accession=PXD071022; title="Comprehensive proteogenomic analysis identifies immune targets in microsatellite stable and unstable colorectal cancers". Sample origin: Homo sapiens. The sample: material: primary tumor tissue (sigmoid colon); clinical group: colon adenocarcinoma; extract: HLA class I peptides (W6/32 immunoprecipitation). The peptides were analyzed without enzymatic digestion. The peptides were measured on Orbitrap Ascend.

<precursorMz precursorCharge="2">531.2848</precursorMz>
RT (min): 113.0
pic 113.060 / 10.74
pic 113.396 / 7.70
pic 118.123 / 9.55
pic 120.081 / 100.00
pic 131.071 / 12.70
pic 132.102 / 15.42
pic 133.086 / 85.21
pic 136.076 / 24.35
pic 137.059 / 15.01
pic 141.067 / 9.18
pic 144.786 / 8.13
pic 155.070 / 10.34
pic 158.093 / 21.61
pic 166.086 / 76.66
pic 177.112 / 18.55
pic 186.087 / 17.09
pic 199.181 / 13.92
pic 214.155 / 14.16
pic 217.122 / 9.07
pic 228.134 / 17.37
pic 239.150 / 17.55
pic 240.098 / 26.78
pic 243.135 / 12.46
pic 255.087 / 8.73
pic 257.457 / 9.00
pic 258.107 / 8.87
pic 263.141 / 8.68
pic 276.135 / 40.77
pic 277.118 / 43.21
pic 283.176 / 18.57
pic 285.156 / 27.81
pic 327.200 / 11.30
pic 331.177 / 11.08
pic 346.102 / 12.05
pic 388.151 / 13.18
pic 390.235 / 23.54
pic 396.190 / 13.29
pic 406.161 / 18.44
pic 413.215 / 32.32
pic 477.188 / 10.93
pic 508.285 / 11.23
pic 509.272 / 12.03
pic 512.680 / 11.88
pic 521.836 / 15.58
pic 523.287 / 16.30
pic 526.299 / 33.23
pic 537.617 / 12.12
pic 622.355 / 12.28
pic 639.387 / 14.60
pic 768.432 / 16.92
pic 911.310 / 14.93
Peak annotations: imm(F) (120.08) | a2 (158.09) | y1 (166.09) | b2 (186.09) | internal VQ (228.13) | internal EQ-H2O (240.10) | internal LE (243.14) | internal EQ (258.11) | y2-H2O (276.14) | y2-NH3 (277.12) | b3 (285.16) | b4-NH3 (396.19) | y3-NH3 (406.16) | b4 (413.22) | b5-H2O (508.29) | b5-NH3 (509.27) | b5 (526.30) | b6-NH3 (622.36) | b6 (639.39) | b7 (768.43)
What it could be: {"NAVQILEQF": "99%"}
PTMs: none | Formula: C48H76N12O15 | Calculated monoisotopic mass: 1060.5553 Da | Intensity explained: 54% | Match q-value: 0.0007 | Observed mass: 1060.555 Da